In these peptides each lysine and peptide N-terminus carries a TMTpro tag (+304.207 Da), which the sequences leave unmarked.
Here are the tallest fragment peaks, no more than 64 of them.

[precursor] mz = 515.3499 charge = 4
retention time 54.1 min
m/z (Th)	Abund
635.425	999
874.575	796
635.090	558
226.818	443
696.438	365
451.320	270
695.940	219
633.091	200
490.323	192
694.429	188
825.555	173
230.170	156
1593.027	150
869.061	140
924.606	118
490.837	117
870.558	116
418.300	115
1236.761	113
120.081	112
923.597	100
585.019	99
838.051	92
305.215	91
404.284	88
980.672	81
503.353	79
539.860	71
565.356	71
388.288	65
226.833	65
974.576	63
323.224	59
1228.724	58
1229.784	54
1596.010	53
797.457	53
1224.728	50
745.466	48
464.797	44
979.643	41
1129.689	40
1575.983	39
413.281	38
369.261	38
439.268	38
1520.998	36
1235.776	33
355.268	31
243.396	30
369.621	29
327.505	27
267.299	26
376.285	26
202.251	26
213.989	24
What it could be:
#1 KIEVPKK, probability 85%
Calculated mass: 2057.3719 Da
Bonds covered: 4 of 6
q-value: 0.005
Residues the ladder does not order: I2-E3, P5-K6
Ions assigned:
- y1, 451.32
- y3, 980.67
- y3++, 490.84
- b1++, 369.26
- b3, 979.64
- b3++, 490.32
- b4++, 539.86
- intact tag, 305.22

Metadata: Digestion was done with trypsin. The data come from Orbitrap Fusion Lumos.